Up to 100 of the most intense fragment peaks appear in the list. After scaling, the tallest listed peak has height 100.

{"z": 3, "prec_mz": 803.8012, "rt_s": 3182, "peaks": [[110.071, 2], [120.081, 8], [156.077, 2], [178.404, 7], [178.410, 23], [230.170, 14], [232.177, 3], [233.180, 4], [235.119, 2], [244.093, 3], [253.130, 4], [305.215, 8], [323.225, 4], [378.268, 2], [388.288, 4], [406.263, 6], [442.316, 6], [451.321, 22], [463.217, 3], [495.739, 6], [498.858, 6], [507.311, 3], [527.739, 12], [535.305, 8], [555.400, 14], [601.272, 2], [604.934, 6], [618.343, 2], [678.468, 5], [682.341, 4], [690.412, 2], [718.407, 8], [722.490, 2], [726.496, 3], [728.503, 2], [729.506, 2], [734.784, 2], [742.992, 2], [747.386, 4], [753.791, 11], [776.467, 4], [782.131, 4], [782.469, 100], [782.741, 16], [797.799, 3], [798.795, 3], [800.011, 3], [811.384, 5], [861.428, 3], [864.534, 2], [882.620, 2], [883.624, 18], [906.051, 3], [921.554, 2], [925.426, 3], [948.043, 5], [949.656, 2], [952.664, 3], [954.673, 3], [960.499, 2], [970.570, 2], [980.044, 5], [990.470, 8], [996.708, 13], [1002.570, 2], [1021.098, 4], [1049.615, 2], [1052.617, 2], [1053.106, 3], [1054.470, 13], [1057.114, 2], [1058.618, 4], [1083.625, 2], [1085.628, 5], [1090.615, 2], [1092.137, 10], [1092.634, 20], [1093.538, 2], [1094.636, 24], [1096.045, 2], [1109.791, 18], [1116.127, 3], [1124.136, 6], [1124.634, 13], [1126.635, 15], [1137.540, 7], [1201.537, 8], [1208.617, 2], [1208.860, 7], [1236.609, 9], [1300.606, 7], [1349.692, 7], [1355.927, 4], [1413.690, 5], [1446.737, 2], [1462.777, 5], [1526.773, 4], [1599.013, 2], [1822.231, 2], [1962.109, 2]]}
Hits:
1) [TMTpro]-TEM[Oxidation]ENEFVLIK[TMTpro]K[TMTpro] (prob. 0.99)
Elemental formula: C90[13C]21H184N18[15N]6O31S
Theoretical neutral mass: 2408.3807 Da
Precursor mass error: +0.5 ppm
Backbone bonds with an ion: 11 of 11
Organism: Homo sapiens
Residues whose order the peaks leave open: none
Interpreted peaks: 782.469 -> prec-CH4SO 3+; 451.321 -> y1; 1109.791 -> y4; 883.624 -> y2; 555.400 -> y4 2+; 996.708 -> y3; 1054.470 -> b6; 1236.609 -> b8-CH4SO; 990.470 -> b6-CH4SO; 1201.537 -> b7; 120.081 -> F immonium; 305.215 -> cleaved tag; 535.305 -> b2; 1208.860 -> y5; 1300.606 -> b8; 1349.692 -> b9-CH4SO; 1137.540 -> b7-CH4SO; 406.263 -> b1; 498.858 -> y3 2+; 442.316 -> y2 2+; 604.934 -> y5 2+; 1462.777 -> b10-CH4SO; 1413.690 -> b9; 811.384 -> b4; 678.468 -> y6 2+; 980.044 -> b11 2+; 747.386 -> b4-CH4SO; 1526.773 -> b10; 1355.927 -> y6; 682.341 -> b3; 800.011 -> y8 2+; 507.311 -> a2; 925.426 -> b5; 861.428 -> b5-CH4SO; 797.799 -> prec-H2O 3+; 1002.570 -> y11 2+; 864.534 -> y9 2+; 742.992 -> y7 2+; 970.570 -> y11-CH4SO 2+; 618.343 -> b3-CH4SO; 1599.013 -> y8; 378.268 -> a1

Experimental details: Species of origin: Homo sapiens. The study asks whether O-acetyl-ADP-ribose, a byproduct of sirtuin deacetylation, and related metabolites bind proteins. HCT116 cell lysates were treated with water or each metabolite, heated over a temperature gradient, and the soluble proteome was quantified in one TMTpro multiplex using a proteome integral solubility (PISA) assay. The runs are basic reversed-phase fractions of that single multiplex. Recorded for this sample: strain: HCT116; material: cell lysate; extract: soluble fraction after 48-58 °C heat gradient; multiplexed treatments: water control, O-acetyl-ADP-ribose, ADP-ribose, nicotinamide, NAD, AMP (1 mM each). enzyme=trypsin. MS instrument: Orbitrap Fusion Lumos | fragmentation: HCD.